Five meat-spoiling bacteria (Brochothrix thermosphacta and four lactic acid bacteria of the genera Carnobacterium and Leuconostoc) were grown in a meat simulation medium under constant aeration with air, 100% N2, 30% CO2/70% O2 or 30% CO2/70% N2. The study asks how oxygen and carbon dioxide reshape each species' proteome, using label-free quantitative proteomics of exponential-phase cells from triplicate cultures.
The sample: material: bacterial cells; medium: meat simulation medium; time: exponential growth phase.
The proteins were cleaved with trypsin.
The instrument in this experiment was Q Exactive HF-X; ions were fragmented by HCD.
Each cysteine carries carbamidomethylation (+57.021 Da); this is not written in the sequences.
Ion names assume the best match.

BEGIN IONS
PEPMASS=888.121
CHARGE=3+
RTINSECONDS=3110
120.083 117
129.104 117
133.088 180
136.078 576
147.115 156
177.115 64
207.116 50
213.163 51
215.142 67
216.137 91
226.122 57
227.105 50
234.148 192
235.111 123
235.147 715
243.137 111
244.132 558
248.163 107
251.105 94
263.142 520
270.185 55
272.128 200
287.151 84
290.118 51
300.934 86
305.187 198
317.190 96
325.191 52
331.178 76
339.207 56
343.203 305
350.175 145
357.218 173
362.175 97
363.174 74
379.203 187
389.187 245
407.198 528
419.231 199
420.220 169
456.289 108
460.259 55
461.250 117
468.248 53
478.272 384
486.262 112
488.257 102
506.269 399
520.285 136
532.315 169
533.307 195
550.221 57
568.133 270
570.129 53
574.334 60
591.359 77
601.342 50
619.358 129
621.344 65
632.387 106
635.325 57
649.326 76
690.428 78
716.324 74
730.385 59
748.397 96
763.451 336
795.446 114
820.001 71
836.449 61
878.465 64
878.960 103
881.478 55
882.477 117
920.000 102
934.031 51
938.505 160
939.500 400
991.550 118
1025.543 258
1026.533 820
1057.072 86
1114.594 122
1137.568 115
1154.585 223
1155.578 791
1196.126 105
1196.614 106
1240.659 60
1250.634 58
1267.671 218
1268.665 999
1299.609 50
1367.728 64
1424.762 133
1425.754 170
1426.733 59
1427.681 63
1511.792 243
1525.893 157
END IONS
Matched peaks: 147.115 y1 +K; 690.428 y6; 1525.893 y14; 763.451 y14 2+; 934.031 y17 2+ +NNI; 991.550 y18 2+ +D; 1057.072 y19 2+ +M; 1114.594 y20 2+ +D; 1196.126 y21 2+ +Y; 272.128 b3 +N(+0.98)GV; 550.221 b5 +YD; 129.104 y1-H2O; 244.132 a3; 136.078 immonium Y
Peptide call: N(+0.98)GVYDMDNNIPATITSHKPGYLIK
Estimated probability: 0.85
Other candidates: nothing close
Mods: deamidation on N1
Formula: C118H184N30O38S
Theoretical neutral mass: 2661.3109 Da
Share of listed intensity explained: 16%
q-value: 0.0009
From protein: Formate acetyltransferase (pflB, A0AAW9KBM5)
Residues: 61-84
Taxon: Carnobacterium maltaromaticum
Neutral mass: 2661.341 Da